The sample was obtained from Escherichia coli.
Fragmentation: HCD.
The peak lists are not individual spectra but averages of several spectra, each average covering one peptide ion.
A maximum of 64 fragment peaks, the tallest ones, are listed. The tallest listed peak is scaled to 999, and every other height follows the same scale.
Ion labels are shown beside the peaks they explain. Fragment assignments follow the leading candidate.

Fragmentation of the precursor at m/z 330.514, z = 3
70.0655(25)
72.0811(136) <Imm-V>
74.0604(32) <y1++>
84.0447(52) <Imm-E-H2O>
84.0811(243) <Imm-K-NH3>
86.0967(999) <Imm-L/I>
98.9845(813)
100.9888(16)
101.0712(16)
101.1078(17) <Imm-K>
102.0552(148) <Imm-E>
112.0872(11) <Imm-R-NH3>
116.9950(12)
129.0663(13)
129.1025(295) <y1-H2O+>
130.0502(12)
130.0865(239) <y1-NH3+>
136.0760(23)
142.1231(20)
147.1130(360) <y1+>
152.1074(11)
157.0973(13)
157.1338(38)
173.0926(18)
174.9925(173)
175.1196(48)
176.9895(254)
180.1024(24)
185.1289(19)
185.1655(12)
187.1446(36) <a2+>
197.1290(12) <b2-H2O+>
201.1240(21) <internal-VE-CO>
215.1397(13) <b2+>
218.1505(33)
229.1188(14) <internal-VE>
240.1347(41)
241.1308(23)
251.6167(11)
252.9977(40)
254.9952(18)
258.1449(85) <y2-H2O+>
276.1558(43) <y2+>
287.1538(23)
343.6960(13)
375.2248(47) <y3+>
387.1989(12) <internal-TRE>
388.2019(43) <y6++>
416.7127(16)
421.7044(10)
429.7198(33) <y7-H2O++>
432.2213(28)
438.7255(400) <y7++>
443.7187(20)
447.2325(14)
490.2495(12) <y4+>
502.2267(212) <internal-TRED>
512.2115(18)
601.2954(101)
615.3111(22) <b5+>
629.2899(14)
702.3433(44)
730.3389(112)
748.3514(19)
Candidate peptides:
* LTREDVEK | very high, 99%
Modifications: none
Formula: C41H72N12O16
Matched intensity: 62%
From protein: Dihydrolipoyllysine-residue succinyltransferase component of 2-oxoglutarate dehydrogenase complex (sucB, P0AFG6)
Protein positions: 141-148
Taxon: Escherichia coli
Order not fixed by the main ion series: R3-E4